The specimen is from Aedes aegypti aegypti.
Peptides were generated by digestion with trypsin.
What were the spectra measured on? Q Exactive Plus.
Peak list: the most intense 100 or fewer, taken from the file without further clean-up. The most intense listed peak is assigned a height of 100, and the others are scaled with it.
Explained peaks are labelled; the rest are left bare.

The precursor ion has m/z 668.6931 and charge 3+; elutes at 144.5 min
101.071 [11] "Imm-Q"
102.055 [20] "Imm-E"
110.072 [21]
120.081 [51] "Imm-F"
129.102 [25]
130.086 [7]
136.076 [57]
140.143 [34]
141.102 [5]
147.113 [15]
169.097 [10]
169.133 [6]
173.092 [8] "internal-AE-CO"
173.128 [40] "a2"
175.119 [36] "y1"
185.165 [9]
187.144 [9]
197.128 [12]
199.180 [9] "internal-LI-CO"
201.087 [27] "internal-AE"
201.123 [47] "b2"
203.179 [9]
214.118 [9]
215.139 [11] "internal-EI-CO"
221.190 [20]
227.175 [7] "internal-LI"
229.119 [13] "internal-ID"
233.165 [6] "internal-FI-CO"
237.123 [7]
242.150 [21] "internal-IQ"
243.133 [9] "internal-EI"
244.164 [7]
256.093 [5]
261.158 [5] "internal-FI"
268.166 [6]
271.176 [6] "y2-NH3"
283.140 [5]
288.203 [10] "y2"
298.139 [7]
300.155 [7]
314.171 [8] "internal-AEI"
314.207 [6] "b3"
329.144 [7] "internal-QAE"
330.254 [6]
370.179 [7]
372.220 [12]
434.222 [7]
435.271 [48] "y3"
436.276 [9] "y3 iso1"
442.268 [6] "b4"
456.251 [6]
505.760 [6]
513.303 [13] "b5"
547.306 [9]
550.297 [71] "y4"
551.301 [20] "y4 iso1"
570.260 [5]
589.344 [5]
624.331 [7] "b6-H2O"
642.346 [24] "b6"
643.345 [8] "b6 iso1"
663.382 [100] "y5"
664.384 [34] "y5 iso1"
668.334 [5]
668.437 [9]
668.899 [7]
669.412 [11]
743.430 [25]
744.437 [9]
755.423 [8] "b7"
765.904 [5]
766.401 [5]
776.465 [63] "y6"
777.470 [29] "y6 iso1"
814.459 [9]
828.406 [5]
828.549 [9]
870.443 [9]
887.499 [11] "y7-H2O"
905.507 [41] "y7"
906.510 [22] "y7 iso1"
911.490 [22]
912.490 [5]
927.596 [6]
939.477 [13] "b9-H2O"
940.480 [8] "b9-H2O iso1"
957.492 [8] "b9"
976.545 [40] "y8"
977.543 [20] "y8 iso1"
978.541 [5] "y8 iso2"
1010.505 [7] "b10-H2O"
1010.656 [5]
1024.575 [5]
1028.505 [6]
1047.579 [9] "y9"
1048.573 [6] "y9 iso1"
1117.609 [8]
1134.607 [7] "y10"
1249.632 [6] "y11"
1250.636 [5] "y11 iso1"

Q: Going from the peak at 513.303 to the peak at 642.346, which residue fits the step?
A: Gap of 129.043 observed, consistent with residue mass 129.043 for glutamate (E).

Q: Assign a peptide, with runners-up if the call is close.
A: TVIQAEIDSAAELIDFIR, probability 99%

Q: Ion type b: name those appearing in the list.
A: b2, b3, b4, b5, b6, b7 and b9.

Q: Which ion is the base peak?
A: At m/z 663.382 the ion is y5, which denotes the last 5 residues (IDFIR), charge 1+.